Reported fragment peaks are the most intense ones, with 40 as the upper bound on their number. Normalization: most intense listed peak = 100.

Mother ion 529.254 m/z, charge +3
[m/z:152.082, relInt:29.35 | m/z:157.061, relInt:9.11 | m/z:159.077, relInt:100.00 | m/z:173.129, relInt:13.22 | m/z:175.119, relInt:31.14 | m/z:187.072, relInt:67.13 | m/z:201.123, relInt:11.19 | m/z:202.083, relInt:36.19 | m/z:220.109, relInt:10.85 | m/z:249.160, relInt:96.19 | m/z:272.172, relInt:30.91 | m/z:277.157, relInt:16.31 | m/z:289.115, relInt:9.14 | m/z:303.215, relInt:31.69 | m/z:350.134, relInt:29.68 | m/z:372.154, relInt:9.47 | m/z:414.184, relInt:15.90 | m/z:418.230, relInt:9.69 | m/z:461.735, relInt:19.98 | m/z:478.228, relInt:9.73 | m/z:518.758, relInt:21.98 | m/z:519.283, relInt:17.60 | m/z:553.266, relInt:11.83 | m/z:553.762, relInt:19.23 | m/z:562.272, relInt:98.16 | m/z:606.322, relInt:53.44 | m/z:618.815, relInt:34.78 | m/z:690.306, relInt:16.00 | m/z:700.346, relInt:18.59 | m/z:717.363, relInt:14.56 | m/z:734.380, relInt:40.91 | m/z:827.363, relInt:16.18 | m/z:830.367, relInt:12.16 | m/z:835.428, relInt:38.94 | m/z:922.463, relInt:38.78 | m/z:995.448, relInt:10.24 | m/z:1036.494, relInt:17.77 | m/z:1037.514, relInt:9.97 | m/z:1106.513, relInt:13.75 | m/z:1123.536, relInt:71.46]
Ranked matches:
  GEYISNSTQSTDRK | 99%
Modified residues: none
Cleavages seen: 9 of 13
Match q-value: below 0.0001
Precursor neutral mass: 1584.740 Da
Residues the ladder does not order: G1-E2, S10-D12, R13-K14
Explained peaks:
| m/z | ion |
|---|---|
| 159.077 | a2 |
| 173.129 | int. IS-CO |
| 187.072 | b2 |
| 201.123 | int. IS |
| 202.083 | int. SN |
| 249.160 | int. YI-CO |
| 277.157 | int. YI |
| 289.115 | int. SNS |
| 303.215 | y2 |
| 350.134 | b3 |
| 461.735 | y8²⁺ |
| 478.228 | int. YISN |
| 518.758 | y9²⁺ |
| 553.266 | y10-H2O²⁺ |
| 553.762 | y10-NH3²⁺ |
| 562.272 | y10²⁺ |
| 606.322 | y5 |
| 618.815 | y11²⁺ |
| 700.346 | y12²⁺ |
| 734.380 | y6 |
| 835.428 | y7 |
| 922.463 | y8 |
| 1036.494 | y9 |
| 1106.513 | y10-NH3 |
| 1123.536 | y10 |

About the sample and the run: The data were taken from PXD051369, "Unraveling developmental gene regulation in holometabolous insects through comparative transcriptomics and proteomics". The sample was sourced from Bombyx mori. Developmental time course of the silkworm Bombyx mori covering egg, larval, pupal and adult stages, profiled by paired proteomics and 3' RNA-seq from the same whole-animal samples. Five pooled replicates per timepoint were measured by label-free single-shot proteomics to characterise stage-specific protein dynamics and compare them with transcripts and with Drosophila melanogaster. Sample details: material: whole animal; time: pupa, day 3 post-pupation; stage: pupa. Enzyme: trypsin. Measured on Orbitrap Exploris 480 (HCD).